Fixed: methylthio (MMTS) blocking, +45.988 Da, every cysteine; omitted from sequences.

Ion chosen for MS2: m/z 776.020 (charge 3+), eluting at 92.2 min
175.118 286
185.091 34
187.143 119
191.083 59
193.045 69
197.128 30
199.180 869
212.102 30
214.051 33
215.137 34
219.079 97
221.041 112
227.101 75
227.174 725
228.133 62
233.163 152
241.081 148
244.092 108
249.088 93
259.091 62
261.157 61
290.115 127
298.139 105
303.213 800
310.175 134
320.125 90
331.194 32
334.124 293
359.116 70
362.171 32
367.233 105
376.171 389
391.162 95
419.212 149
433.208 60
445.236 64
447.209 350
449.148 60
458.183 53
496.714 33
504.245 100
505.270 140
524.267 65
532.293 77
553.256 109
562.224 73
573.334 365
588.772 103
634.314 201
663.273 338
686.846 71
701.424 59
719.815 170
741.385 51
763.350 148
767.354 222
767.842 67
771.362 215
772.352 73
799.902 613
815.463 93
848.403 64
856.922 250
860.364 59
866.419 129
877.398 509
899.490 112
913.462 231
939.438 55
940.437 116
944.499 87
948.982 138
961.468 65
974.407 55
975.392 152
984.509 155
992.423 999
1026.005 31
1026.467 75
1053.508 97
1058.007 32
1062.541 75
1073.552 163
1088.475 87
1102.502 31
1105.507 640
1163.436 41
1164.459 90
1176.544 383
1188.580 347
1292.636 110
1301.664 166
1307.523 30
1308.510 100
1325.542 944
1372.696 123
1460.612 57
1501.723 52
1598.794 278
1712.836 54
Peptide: (ac)-SEENLRPAYDDQVNEDVYK (good, 90%)
Chemical formula: C99H148N26O39; Calculated mass: 2325.0397 Da; Intensity explained: 7%; Bond coverage: 8 of 18; Protein: tRNA pseudouridine synthase 1 (PUS1, Q12211); Protein's organism: Saccharomyces cerevisiae; Order taken from the database: S1-E2, E3-R6, P7-A8, D10-Q12, N14-E15, D16-V17, Y18-K19
Peak labels:
  767.354 y6
  771.362 b6
  241.081 b2-H2O
  310.175 y2
  866.419 y7
  524.267 y4
  848.403 y7-H2O
  259.091 b2
  1460.612 b12
  939.438 b8
  1102.502 b9

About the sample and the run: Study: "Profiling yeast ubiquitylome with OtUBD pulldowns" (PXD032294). The sample material stems from Saccharomyces cerevisiae. Proteins were cut into peptides with trypsin. MS/MS acquired on Q Exactive.